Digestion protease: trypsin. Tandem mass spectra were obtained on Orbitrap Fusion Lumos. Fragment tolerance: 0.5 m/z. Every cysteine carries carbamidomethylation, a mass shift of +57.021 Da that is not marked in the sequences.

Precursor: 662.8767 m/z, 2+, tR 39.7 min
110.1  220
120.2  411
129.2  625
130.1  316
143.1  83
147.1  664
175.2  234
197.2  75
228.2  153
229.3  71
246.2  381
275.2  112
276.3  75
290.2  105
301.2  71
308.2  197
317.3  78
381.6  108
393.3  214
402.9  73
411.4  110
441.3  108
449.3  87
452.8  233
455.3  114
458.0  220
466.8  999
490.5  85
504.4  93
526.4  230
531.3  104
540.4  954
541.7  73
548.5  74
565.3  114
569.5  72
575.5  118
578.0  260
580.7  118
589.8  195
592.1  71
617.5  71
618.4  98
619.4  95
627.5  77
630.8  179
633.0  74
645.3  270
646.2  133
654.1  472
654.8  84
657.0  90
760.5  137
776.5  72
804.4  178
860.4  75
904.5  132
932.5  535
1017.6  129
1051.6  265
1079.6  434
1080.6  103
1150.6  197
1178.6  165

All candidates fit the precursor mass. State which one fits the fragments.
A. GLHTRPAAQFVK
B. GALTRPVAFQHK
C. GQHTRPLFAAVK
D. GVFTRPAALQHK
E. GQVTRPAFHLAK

The peptide is GLHTRPAAQFVK (A). Matches (b and y ions) = 17 for A, 5 for B, 9 for C, 3 for D and 3 for E.

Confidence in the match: 0.99
Fragment matches:
  466.8 b9++
  540.4 b10++
  147.1 y1
  129.2 y1-H2O
  932.5 b9
  654.1 precursor-H2O++
  1079.6 b10
  120.2 imm. F
  246.2 y2
  645.3 b6-NH3
  1051.6 a10
  578.0 y10++
  110.1 imm. H
  393.3 y3
  308.2 b3
  589.8 b11++
  804.4 b8
  1178.6 b11
  228.2 y2-H2O
  760.5 y7
  646.2 b6-NH3 isotope
  904.5 a9
  1017.6 y9
  565.3 b5
  290.2 b3-H2O
  1080.6 b10 isotope
  504.4 y4-NH3
  143.1 a2
  548.5 b5-NH3
  402.9 b8++
  776.5 a8